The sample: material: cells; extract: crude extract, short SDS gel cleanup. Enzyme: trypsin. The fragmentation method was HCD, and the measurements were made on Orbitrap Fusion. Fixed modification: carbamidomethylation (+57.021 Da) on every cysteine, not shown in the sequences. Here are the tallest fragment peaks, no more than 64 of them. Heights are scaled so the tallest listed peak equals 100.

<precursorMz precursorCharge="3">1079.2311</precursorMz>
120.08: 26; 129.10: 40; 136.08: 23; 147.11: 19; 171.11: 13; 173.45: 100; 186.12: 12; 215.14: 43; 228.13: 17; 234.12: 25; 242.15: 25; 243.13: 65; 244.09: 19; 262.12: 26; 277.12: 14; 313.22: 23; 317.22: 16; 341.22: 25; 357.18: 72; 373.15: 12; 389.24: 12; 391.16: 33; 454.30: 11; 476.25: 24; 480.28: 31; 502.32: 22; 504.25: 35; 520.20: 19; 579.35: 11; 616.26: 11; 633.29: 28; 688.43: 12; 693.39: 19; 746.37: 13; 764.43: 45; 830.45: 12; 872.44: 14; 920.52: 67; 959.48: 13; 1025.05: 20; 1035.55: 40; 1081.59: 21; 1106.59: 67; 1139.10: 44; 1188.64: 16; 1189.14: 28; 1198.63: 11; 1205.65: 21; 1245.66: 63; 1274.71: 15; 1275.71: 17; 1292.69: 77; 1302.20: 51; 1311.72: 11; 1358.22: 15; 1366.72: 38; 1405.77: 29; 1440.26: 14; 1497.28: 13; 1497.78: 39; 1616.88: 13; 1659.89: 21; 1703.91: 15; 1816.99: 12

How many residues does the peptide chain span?
Peptide length = 30 residues.

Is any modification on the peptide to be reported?
Nope.

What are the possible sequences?
IENFELNVDIEETGKVISVADGVANVYGLK, probability 0.99

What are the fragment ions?
y1 = 147.11, y3 = 317.22, y4 = 480.28, y5 = 579.35, y6 = 693.39, y7 = 764.43, y9 = 920.52, y10 = 1035.55, y11 = 1106.59, y12 = 1205.65, y13 = 1292.69, y14 = 1405.77, y20++ = 1025.05, y21++ = 1081.59, y22++ = 1139.10, y23++ = 1188.64, y24++ = 1245.66, y25++ = 1302.20, y26++ = 1366.72, y27++ = 1440.26, y28++ = 1497.28, b2 = 243.13, b3 = 357.18, b4 = 504.25, b5 = 633.29, b6 = 746.37, b8 = 959.48, y1-H2O = 129.10, y26-NH3++ = 1358.22, b5-NH3 = 616.26, a2 = 215.14, a4 = 476.25, internal GK = 186.12, internal LN = 228.13, internal NF-CO = 234.12, internal EN = 244.09, internal NF = 262.12, internal FE = 277.12, internal ENF-H2O = 373.15, internal ENF = 391.16, internal ENFE = 520.20, F immonium = 120.08, Y immonium = 136.08, y23++ M+1 = 1189.14, y28++ M+1 = 1497.78
Further peaks fit a co-eluting peptide: IGAVLSGGNIDVQMLSVIIEK, 2+, precursor 1078.60. Ions: b2 = 171.11, b3 = 242.15, b4 = 341.22, y3 = 389.24, b5 = 454.30, y4 = 502.32, y6 = 688.43, y11 = 1274.71